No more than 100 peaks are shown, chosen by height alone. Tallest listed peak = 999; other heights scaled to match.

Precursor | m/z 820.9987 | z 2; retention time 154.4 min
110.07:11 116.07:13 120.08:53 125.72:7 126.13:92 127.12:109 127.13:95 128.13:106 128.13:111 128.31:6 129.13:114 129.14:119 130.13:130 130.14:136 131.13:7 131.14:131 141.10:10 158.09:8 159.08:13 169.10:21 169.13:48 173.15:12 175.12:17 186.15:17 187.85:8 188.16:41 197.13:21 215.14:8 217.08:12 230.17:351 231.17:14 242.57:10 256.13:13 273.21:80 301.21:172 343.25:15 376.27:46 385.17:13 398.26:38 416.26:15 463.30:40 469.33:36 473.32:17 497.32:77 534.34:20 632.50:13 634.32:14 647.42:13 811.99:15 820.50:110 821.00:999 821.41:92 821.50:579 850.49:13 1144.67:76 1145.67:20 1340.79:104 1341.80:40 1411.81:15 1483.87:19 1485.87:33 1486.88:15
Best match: (+229.16)-APVPASELLASK(+229.16)
Confidence: 0.99
PTMs: a TMT 6/10/11-plex tag on the N-terminus and a TMT 6/10/11-plex tag on K12; Molecular formula: C69[13C]8H131N15[15N]2O21; Monoisotopic mass: 1639.9915 Da; Precursor mass error: -5.2 ppm; Share of listed intensity explained: 87%; Cleavages seen: 7 of 11; Order taken from the database: P4-L8
Interpreted peaks: 821.00 prec 2+, 821.50 prec 2+ M+1, 230.17 whole tag, 301.21 b1, 130.14 tag reporter, 131.14 tag reporter, 130.13 tag reporter, 129.14 tag reporter, 129.13 tag reporter, 128.13 tag reporter, 127.12 tag reporter, 128.13 tag reporter, 1340.79 y11, 127.13 tag reporter, 126.13 tag reporter, 273.21 a1, 497.32 b3, 1144.67 y9, 169.13 internal PV-CO, 376.27 y1, 463.30 y2, 1341.80 y11 M+1, 398.26 b2, 469.33 a3, 197.13 internal PV, 169.10 internal PA, 534.34 y3, 1145.67 y9 M+1, 811.99 prec-H2O 2+, 231.17 whole tag M+1, 256.13 internal PAS, 647.42 y4, 385.17 internal PASE, 159.08 internal AS, 217.08 internal SE, 141.10 internal PA-CO, 131.13 tag reporter

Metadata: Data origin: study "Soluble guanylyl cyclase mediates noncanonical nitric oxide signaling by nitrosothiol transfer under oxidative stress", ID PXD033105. The study's record names Mus musculus and Rattus norvegicus. The enzyme used for digestion was trypsin. Data acquired on Q Exactive HF.